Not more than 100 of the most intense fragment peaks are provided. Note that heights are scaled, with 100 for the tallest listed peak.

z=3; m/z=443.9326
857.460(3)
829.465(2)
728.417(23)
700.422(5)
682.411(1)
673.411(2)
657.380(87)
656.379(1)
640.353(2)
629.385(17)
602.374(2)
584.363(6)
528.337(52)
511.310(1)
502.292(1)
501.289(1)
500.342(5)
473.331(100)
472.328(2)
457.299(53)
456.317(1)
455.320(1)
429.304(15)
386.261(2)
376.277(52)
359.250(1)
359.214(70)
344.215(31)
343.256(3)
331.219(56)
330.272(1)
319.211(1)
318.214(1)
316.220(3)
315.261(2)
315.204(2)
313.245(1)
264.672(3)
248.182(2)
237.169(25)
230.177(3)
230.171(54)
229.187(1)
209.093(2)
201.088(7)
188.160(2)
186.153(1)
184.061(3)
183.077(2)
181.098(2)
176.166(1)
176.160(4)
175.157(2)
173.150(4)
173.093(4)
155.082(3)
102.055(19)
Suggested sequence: [TMT6plex]-NLAQ[Deamidated]AEPK[TMT6plex], probability 99%
Monoisotopic mass: 1328.7706 Da; Precursor error: +4.1 ppm; Share of listed intensity explained: 76%; Bonds covered: 7 of 7; Taxon: Desulfitobacterium hafniense
Marked peaks: y2 at 473.331, b4 at 657.380, cleaved tag at 230.171, b2 at 457.299, y1 at 376.277, b3 at 528.337, b1 at 344.215, y2++ at 237.169, b5 at 728.417, imm. E at 102.055, a4 at 629.385, a2 at 429.304, int(AQ[Deamidated]) at 201.088, y3-H2O at 584.363, a3 at 500.342, a5 at 700.422, int(AQ[Deamidated]-CO) at 173.093, a1 at 316.220, b6 at 857.460, y4 at 673.411, b4-NH3 at 640.353, y3 at 602.374, a6 at 829.465, y1-NH3 at 359.250, y2-H2O at 455.320, y4-NH3 at 656.379, b3-NH3 at 511.310

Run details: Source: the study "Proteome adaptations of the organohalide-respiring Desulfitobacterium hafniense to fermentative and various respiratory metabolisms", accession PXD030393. Derived from Desulfitobacterium hafniense DCB-2. The sample: strain: DCB-2; material: cells; extract: OFF-Gel peptide fraction; fraction: 02. Protein cleavage by trypsin. The instrument was Orbitrap Fusion Lumos, and the fragmentation method was HCD.